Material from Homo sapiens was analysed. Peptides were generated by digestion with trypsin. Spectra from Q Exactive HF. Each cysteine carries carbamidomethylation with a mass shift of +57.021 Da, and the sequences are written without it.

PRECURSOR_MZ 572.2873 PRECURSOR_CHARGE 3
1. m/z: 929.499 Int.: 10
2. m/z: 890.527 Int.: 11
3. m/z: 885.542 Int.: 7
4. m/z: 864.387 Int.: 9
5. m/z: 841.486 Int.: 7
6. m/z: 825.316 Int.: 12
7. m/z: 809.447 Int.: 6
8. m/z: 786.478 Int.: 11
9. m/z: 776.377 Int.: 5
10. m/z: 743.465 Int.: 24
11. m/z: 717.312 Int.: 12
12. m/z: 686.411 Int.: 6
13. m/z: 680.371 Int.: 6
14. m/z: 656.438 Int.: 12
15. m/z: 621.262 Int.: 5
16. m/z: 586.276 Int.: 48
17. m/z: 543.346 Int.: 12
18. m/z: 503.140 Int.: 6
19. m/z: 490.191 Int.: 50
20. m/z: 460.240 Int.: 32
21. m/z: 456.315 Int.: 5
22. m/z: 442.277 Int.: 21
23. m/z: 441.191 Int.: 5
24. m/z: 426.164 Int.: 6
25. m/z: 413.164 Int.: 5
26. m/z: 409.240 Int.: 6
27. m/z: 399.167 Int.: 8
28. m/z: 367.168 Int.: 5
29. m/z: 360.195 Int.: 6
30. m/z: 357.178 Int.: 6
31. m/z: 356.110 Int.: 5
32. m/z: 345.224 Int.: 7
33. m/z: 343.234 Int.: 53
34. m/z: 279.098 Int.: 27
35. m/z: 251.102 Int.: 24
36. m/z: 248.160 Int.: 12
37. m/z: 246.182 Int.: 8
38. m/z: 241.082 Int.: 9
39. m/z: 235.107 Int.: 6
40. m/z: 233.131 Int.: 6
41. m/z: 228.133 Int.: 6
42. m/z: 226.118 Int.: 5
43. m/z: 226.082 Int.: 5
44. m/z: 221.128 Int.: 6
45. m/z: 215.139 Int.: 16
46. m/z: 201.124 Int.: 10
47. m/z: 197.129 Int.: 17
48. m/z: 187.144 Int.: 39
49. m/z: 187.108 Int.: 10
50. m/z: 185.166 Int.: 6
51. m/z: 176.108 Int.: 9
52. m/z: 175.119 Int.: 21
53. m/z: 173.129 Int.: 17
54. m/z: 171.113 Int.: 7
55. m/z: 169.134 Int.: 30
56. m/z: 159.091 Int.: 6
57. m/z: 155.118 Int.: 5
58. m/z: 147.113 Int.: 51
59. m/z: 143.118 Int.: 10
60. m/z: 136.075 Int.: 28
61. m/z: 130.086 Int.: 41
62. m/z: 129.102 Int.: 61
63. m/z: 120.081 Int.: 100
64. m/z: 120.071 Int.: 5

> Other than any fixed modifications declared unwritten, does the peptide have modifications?
Yes, the peptide is modified: cyclisation to pyroglutamate on the N-terminus and oxidation on M4.

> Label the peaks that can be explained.
147.113 -> y1 | 246.182 -> y2 | 343.234 -> y3 | 456.315 -> y4 | 543.346 -> y5 | 656.438 -> y6 | 743.465 -> y7 | 890.527 -> y8 | 680.371 -> y12++ | 241.082 -> b2 | 356.110 -> b3 | 503.140 -> b4 | 825.316 -> b7 | 413.164 -> b7++ | 129.102 -> y1-H2O | 130.086 -> y1-NH3 | 621.262 -> b11-H2O++ | 120.081 -> immonium F

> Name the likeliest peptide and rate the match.
(pyro)-QEDM(ox)KGHFSISIPVK, probability 99%
Likely interfering peptide: DYFMPCPGR (2+, m/z 571.74): 175.119 -> y1 | 279.098 -> b2 | 426.164 -> b3 | 586.276 -> y5 | 717.312 -> y6 | 864.387 -> y7